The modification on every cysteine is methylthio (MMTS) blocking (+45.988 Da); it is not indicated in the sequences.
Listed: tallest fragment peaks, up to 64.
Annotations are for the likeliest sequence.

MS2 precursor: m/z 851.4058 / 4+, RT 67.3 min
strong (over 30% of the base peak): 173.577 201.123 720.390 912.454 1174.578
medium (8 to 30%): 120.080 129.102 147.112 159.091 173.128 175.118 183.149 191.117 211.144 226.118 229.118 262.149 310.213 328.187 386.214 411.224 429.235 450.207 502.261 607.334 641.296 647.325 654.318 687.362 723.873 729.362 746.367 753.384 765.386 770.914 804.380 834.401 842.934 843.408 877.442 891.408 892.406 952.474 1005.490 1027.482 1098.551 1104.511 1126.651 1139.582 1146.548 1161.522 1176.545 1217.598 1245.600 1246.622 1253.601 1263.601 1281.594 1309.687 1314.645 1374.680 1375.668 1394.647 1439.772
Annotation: 120.080 -> F immonium, 129.102 -> y1-H2O, 147.112 -> y1, 159.091 -> W immonium, 191.117 -> a2, 607.334 -> y12^2+, 687.362 -> y7, 720.390 -> y14^2+, 770.914 -> y15^2+, 912.454 -> y17-NH3^2+, 1126.651 -> y11, 1217.598 -> a11, 1245.600 -> b11, 1281.594 -> y24-H2O^2+, 1439.772 -> y14
Call: AFQFVETHGEVCPANWTPESPTIKPSPTASK - low, 60%
Observed mass: 3401.594 Da

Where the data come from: Species: Mus musculus. Sample conditions: material: lacrimal gland; strain: NOR/LtJ (NOD-derived); health: Sjögren's disease model (dry eye); time: 38 weeks of age; extract: urea lysate, S-Trap tryptic digest. Proteins were cut into peptides with trypsin. Instrument = Orbitrap Fusion ETD; fragmentation = HCD.